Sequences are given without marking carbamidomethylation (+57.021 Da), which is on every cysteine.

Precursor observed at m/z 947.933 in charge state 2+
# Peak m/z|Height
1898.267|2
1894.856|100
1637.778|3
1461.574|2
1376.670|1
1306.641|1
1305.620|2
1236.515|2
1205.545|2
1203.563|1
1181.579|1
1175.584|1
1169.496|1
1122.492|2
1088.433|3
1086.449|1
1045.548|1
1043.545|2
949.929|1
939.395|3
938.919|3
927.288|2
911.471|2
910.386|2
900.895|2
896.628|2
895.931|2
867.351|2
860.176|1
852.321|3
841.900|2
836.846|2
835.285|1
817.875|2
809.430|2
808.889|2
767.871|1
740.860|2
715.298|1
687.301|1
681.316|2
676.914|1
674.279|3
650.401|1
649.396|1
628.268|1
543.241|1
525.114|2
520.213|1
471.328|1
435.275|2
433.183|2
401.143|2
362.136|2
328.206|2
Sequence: METASATCYACK(+86.04)LFR (about even, 40%)
Peaks accounted for: {"362.136": "b3", "433.183": "b4", "435.275": "y3", "520.213": "b5", "649.396": "y4", "674.279": "b7-H2O", "808.889": "y13-H2O++", "809.430": "y5", "817.875": "y13++", "852.321": "b8", "938.919": "p-H2O++", "1043.545": "y7", "1203.563": "y8", "1894.856": "p"}

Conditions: The sample was taken from Mus musculus. Conditions of this sample: material: kidney. Digested with trypsin. The experiment used timsTOF Pro as its mass spectrometer. Processing: isotope clusters collapsed and converted to charge 1; other peaks left as measured.